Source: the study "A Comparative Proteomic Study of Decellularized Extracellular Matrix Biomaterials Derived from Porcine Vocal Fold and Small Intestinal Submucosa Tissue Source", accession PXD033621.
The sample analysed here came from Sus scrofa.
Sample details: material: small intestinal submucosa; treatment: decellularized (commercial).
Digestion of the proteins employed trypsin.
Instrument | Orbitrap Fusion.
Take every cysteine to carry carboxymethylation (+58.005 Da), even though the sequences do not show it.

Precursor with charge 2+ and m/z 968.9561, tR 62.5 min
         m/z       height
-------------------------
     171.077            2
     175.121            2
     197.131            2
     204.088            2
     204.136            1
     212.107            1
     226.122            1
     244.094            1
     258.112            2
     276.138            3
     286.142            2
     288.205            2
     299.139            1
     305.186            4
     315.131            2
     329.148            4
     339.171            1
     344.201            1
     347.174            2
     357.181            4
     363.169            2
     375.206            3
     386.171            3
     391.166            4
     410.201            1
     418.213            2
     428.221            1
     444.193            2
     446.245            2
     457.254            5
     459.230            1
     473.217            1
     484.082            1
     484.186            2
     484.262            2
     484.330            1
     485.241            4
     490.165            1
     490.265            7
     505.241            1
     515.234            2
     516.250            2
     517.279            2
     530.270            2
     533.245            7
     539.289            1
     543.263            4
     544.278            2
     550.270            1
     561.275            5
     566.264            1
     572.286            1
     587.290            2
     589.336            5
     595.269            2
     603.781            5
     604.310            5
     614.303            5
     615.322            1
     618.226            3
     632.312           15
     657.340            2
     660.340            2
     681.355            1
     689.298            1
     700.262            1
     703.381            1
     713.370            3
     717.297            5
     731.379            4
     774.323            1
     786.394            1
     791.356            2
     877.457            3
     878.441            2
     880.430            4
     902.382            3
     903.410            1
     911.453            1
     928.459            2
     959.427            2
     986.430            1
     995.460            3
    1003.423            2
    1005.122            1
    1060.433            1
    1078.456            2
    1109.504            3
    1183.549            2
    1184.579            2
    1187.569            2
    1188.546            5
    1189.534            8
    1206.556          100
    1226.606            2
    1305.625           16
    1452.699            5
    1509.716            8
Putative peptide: AAVDAGFVPNDM[+31.9898]QVGQTGK, 90%
Theoretical neutral mass: 1935.8996 Da; Mass error: -1.0 ppm; Matched intensity: 66%; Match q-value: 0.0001; Measured neutral mass: 1935.898 Da; Stretches of unproven order: A1-D4, M12-Q13, G15-Q16, G18-K19
Annotated peaks:
197.131,internal VP
204.136,y2
212.107,internal PN
244.094,internal DAG
276.138,internal AGF
286.142,internal AVD
305.186,y3
339.171,b4-H2O
344.201,internal FVP
357.181,b4
375.206,internal AGFV
391.166,internal M[+31.9898]QV
428.221,b5
485.241,b6
490.165,internal PNDM[+31.9898]
490.265,y5
589.336,y6
595.269,y11-NH3 2+
603.781,y11 2+
614.303,b7-H2O
618.226,internal PNDM[+31.9898]Q
632.312,b7
703.381,a8
713.370,b8-H2O
717.297,internal PNDM[+31.9898]QV
731.379,b8
880.430,y8
995.460,y9
1109.504,y10
1188.546,y11-H2O
1189.534,y11-NH3
1206.556,y11
1305.625,y12
1452.699,y13
1509.716,y14